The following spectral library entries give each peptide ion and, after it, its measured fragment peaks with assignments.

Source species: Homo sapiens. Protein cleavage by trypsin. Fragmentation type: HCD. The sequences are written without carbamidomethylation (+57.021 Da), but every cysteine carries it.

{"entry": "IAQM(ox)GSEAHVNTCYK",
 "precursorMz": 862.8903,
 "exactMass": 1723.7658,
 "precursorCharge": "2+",
 "ions": [[110.071, 10.2, "immonium H"], [129.102, 29.3, "y(1)-H2O"], [130.086, 12.9, "y(1)-NH3"], [133.043, 11.8, "immonium C(cam)"], [136.076, 34.7, "immonium Y"], [147.113, 20.4, "y(1)"], [157.134, 32.0, "a(2)"], [172.107, 8.9, "int(AQ-CO)"], [183.076, 13.0], [184.107, 11.2], [185.128, 41.1, "b(2)"], [195.076, 15.8], [200.103, 35.9, "int(AQ)"], [202.155, 8.6], [276.100, 17.8, "int(QM(ox))"], [292.165, 12.1, "y(2)-H2O"], [296.106, 15.3], [310.176, 50.1, "y(2)"], [313.187, 60.1, "b(3)"], [347.138, 9.1, "int(AQM(ox))"], [357.122, 8.5], [375.133, 10.1], [385.115, 9.1], [460.222, 10.9, "b(4)"], [470.206, 51.7, "y(3)"], [482.199, 11.9], [571.254, 39.1, "y(4)"], [581.269, 12.4], [667.292, 9.6, "y(5)-H2O"], [674.801, 15.2, "y(12)-CH4SO++"], [675.304, 16.1, "y(12)-CH4SO++ isotope"], [685.297, 100.0, "y(5)"], [688.290, 8.6], [706.803, 12.5, "y(12)++"], [707.304, 13.4, "y(12)++ isotope"], [721.316, 11.8], [721.815, 13.6], [729.828, 13.4], [730.319, 35.8], [739.335, 14.5], [761.826, 14.4, "y(13)-H2O++"], [762.316, 31.0, "y(13)-NH3++"], [774.350, 28.8, "y(14)-CH4SO++"], [775.332, 9.5], [778.352, 9.0], [781.326, 8.5, "b(14)-NH3++"], [784.365, 60.5, "y(6)"], [797.844, 8.5], [799.434, 8.8], [806.353, 17.7, "y(14)++"], [830.892, 10.0, "parent-CH4SO++"], [921.423, 60.7, "y(7)"], [941.421, 16.1, "b(9)"], [992.461, 50.9, "y(8)"], [1119.461, 8.6], [1121.500, 21.0, "y(9)"], [1208.551, 13.4], [1247.562, 13.9], [1265.555, 77.8, "y(11)"], [1330.595, 10.4], [1345.685, 8.3], [1348.597, 36.6, "y(12)-CH4SO"], [1412.585, 20.7, "y(12)"], [1413.615, 15.1]]}
Chance of being right: 99%

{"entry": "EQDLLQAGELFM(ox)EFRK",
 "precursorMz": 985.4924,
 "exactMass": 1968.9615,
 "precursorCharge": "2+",
 "ions": [[102.055, 15.5, "a(1)"], [110.072, 21.5], [120.081, 31.1, "immonium F"], [129.066, 18.6, "int(AG)"], [129.102, 34.5, "y(1)-H2O"], [130.086, 11.2, "y(1)-NH3"], [136.076, 25.7], [147.113, 28.6, "y(1)"], [185.165, 12.1], [199.109, 13.1], [201.124, 20.7, "int(DL-CO)"], [211.144, 11.9], [227.103, 18.7], [227.176, 11.4, "int(LL)"], [229.119, 15.0, "int(DL)"], [240.098, 36.2, "b(2)-H2O"], [242.150, 13.1, "int(LQ)"], [258.109, 20.3, "b(2)"], [303.215, 13.8, "y(2)"], [326.171, 11.9], [342.204, 17.4, "int(DLL)"], [355.125, 100.0, "b(3)-H2O"], [357.177, 12.8, "int(QDL)"], [373.136, 47.2, "b(3)"], [440.216, 41.6], [441.212, 13.7], [450.282, 13.9, "y(3)"], [458.222, 13.8, "a(4)"], [468.209, 49.7, "b(4)-H2O"], [486.217, 48.5, "b(4)"], [571.310, 15.0, "a(5)"], [579.327, 11.7, "y(4)"], [581.296, 22.0, "b(5)-H2O"], [599.301, 22.6, "b(5)"], [726.361, 13.7, "y(5)"], [727.363, 13.9, "b(6)"], [742.881, 14.5, "y(12)++"], [780.390, 16.1, "b(7)-H2O"], [799.416, 15.0, "y(13)++"], [830.090, 12.7], [857.430, 13.1], [873.424, 19.0, "y(6)"], [922.502, 12.3], [936.463, 11.8], [944.484, 18.0], [944.983, 27.5], [953.489, 56.3, "parent-CH4SO++"], [968.471, 12.4], [976.481, 30.5, "parent-H2O++"], [976.981, 43.1, "parent-NH3++"], [1108.580, 33.7, "y(9)-CH4SO"], [1115.555, 16.1, "y(8)"], [1158.578, 19.4], [1163.563, 11.5], [1172.579, 63.6, "y(9)"], [1179.617, 37.1, "y(10)-CH4SO"], [1243.616, 57.5, "y(10)"], [1290.634, 13.0], [1307.674, 35.9, "y(11)-CH4SO"], [1354.648, 14.3, "y(11)-NH3"], [1371.673, 68.1, "y(11)"], [1373.703, 19.4], [1420.741, 15.0], [1484.761, 25.3, "y(12)"]]}
Chance of being right: 99%

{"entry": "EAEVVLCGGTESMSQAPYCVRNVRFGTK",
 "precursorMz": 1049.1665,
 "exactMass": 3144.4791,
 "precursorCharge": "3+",
 "ions": [[102.055, 6.6, "a(1)"], [129.103, 3.9, "y(1)-H2O"], [130.049, 2.1], [147.113, 3.7, "y(1)"], [173.092, 4.2, "a(2)"], [183.077, 8.8, "b(2)-H2O"], [185.164, 2.1], [199.144, 5.2, "int(VV)"], [201.087, 9.1, "b(2)"], [229.118, 9.7, "int(EV)"], [284.123, 2.4], [300.155, 8.9, "int(AEV)"], [312.120, 11.4, "b(3)-H2O"], [328.186, 4.0, "int(EVV)"], [330.130, 36.0, "b(3)"], [383.192, 9.4], [384.180, 2.1], [399.222, 5.6, "int(AEVV)"], [401.204, 9.0, "a(4)"], [411.188, 17.1, "b(4)-H2O"], [429.198, 34.5, "b(4)"], [500.270, 6.5, "a(5)"], [510.258, 9.1, "b(5)-H2O"], [528.267, 19.7, "b(5)"], [542.283, 4.7], [623.336, 2.4, "b(6)-H2O"], [641.346, 8.3, "b(6)"], [748.890, 8.9, "y(12)++"], [784.406, 5.3, "y(13)++"], [784.910, 7.3, "y(13)++ isotope"], [836.063, 2.7], [851.164, 4.0], [873.744, 4.8], [891.954, 5.4, "y(15)++"], [892.449, 6.9, "y(15)++ isotope"], [957.476, 4.8, "y(16)++"], [974.454, 5.5], [1000.989, 12.6, "y(17)++"], [1043.500, 8.7, "parent-NH3+++"], [1057.505, 2.1], [1065.500, 6.9, "y(18)++"], [1066.526, 8.8], [1116.032, 7.1, "y(19)++"], [1144.554, 9.2, "y(20)++"], [1145.049, 15.5, "y(20)++ isotope"], [1164.544, 4.3, "y(21)-NH3++"], [1173.062, 43.9, "y(21)++"], [1179.520, 2.3], [1189.019, 2.4], [1189.522, 4.1], [1244.568, 9.6, "y(22)-NH3++"], [1245.052, 5.7], [1253.090, 53.1, "y(22)++"], [1253.579, 92.9], [1295.604, 3.7], [1301.096, 5.1, "y(23)-NH3++"], [1301.614, 5.3], [1309.625, 51.4, "y(23)++"], [1310.120, 100.0, "y(23)++ isotope"], [1311.098, 21.1], [1359.162, 25.1, "y(24)++"], [1408.665, 4.4, "y(25)++"], [1409.188, 8.8], [1522.690, 2.2]]}
Chance of being right: 99%